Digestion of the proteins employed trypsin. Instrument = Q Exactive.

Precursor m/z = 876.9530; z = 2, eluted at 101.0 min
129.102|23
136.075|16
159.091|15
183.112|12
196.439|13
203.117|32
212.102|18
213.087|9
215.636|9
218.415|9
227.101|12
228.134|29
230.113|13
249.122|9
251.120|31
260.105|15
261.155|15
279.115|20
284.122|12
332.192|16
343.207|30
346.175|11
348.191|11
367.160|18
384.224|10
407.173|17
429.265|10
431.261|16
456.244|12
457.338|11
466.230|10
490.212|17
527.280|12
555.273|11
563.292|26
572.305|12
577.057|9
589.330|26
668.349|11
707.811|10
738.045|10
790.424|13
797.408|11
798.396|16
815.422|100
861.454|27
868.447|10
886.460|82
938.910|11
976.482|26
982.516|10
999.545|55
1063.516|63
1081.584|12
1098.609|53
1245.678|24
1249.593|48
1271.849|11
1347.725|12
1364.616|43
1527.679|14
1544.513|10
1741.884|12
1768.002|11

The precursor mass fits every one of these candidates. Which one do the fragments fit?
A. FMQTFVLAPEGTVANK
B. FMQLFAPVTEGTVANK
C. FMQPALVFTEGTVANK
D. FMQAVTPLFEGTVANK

Choose A, FMQTFVLAPEGTVANK. Count the b and y ions that match: 11 for A, 6 for B, 6 for C and 6 for D.

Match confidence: 99%
Explained peaks: 815.422 -> y(8) | 886.460 -> y(9) | 999.545 -> y(10) | 1098.609 -> y(11) | 251.120 -> a(2) | 589.330 -> y(6) | 1245.678 -> y(12) | 129.102 -> y(1)-18 | 279.115 -> b(2) | 212.102 -> int. QT-18 | 490.212 -> b(4)-18 | 407.173 -> b(3) | 332.192 -> y(3) | 431.261 -> y(4) | 798.396 -> y(8)-17 | 260.105 -> int. MQ | 261.155 -> y(2) | 230.113 -> int. QT | 227.101 -> int. PE | 572.305 -> y(6)-17 | 284.122 -> int. PEG | 1081.584 -> y(11)-17 | 348.191 -> int. TFV | 797.408 -> y(8)-18 | 555.273 -> int. PEGTVA | 982.516 -> y(10)-17 | 249.122 -> int. TF
Another precursor seems to contribute: LNYDWSDANLGYPAR/2 at m/z 877.91, with 228.134 -> b(2) | 343.207 -> y(3) | 563.292 -> y(5) | 861.454 -> y(8) | 976.482 -> y(9) | 1063.516 -> y(10) | 1249.593 -> y(11) | 1364.616 -> y(12) | 1527.679 -> y(13)